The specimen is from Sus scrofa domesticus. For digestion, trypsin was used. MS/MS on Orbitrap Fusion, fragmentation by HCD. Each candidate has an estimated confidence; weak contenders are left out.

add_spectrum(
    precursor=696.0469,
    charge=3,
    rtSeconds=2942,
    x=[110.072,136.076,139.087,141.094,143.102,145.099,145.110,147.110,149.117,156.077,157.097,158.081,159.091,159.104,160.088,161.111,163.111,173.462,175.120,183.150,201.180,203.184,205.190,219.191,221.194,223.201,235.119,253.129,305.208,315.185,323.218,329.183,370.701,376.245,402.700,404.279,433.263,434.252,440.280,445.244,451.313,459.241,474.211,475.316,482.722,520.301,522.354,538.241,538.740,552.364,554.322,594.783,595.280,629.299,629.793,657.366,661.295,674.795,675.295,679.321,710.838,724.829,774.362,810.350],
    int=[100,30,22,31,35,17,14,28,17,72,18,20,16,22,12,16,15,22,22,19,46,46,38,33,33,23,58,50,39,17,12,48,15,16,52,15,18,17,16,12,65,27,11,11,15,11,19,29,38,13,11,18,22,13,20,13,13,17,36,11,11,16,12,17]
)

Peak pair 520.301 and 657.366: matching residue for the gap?
The separation is 137.065, consistent with histidine (H) at residue mass 137.059.

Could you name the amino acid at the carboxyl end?
Lysine, written K.

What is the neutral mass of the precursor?
Evaluating 3 × (m/z − 1.00728) gives 2085.119 Da.

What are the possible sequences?
(+304.21)-QSHM(+15.99)LLIEDM(+15.99)TK(+304.21), 90%

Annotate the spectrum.
H immonium = 110.072 | b3^2 = 329.183 | b4^2 = 402.700 | b1 = 433.263 | y1 = 451.313 | b5^2 = 459.241 | b2 = 520.301 | y2 = 552.364 | b3 = 657.366

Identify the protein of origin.
Titin (A0A8D0P1X1), residues 2358 to 2369 (shared; other genes: 31).

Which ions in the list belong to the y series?
y1 and y2.

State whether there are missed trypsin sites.
Count: 0.

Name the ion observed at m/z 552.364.
The signal at m/z 552.364 is annotated y2: the last 2 residues (TK), charge 1+.